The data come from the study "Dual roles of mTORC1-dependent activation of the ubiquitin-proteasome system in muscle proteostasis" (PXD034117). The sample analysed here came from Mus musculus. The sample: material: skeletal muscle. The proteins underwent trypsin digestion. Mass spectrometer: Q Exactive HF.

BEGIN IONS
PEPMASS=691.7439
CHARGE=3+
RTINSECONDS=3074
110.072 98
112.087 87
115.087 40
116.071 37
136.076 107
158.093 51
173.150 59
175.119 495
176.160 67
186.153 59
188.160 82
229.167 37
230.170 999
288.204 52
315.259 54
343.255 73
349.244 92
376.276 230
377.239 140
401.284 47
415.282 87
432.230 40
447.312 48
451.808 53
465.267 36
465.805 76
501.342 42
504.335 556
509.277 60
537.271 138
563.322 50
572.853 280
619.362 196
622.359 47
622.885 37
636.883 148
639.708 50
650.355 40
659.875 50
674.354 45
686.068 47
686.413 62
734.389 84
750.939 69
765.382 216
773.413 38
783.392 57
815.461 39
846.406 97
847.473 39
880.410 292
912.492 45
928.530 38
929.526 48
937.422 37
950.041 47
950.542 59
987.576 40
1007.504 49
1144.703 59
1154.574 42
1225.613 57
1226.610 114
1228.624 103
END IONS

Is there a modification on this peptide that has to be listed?
Yes. On the peptide: a TMT 6/10/11-plex tag on the N-terminus and a TMT 6/10/11-plex tag on K2.

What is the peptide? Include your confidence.
(+229.16)-IK(+229.16)ETVDQVEELRR
Confidence: very high

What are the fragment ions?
[(230.170, "intact tag"), (175.119, "y1"), (572.853, "b6(2+)"), (636.883, "b7(2+)"), (112.087, "imm(R-NH3)"), (415.282, "b3(2+)"), (465.805, "b4(2+)"), (343.255, "b1"), (750.939, "b9(2+)"), (686.413, "b8(2+)"), (1144.703, "b6"), (315.259, "a1"), (158.093, "y1-NH3"), (929.526, "y7"), (686.068, "p-NH3(3+)"), (912.492, "y7-NH3"), (815.461, "b10(2+)"), (465.267, "y7(2+)")]